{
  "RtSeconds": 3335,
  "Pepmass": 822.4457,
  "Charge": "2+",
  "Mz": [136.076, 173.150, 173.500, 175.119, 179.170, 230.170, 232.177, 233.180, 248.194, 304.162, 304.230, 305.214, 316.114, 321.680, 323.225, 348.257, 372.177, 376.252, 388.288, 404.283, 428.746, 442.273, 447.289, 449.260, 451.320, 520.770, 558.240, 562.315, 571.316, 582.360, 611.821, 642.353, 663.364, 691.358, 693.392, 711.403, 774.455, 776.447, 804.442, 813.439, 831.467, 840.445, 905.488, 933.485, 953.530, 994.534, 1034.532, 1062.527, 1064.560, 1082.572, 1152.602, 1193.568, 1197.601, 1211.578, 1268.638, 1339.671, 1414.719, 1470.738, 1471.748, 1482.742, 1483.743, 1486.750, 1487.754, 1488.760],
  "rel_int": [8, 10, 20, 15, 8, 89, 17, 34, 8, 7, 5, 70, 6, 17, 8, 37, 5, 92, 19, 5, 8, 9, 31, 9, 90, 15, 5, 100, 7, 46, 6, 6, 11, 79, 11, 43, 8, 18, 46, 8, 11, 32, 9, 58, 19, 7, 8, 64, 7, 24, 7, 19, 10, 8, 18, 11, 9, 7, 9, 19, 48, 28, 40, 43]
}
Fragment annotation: 305.214: tag ion; 316.114: int(ADE); 348.257: a1; 372.177: int(ELE); 376.252: b1; 447.289: b2; 451.320: y1; 562.315: b3; 582.360: y2; 663.364: a4; 691.358: b4; 693.392: y3-18; 711.403: y3; 776.447: a5; 804.442: b5; 813.439: parent-18^2; 840.445: y4; 905.488: a6; 933.485: b6; 953.530: y5; 1034.532: a7; 1062.527: b7; 1064.560: y6-18; 1082.572: y6; 1193.568: b8; 1197.601: y7; 1268.638: y8
Top hit: (+304.21)-AADELEEMK(+304.21) - 99%
Molecular formula: C58[13C]14H120N12[15N]4O24S
Calculated mass: 1642.8733 Da
Precursor error: +2.1 ppm
Protein match: Transcription elongation factor A protein-like 1 (Tceal1, Q5PPP3)
Residues: 136-144
Taxon: Rattus norvegicus
Observed mass: 1642.877 Da
Residues the ladder does not order: none

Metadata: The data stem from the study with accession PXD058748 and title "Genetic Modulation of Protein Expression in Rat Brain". The material is from Rattus norvegicus. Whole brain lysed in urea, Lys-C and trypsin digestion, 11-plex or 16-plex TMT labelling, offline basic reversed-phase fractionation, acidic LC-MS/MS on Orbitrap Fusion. Sample conditions: material: whole brain. Digest: trypsin. Spectra were recorded on Orbitrap Fusion using HCD fragmentation.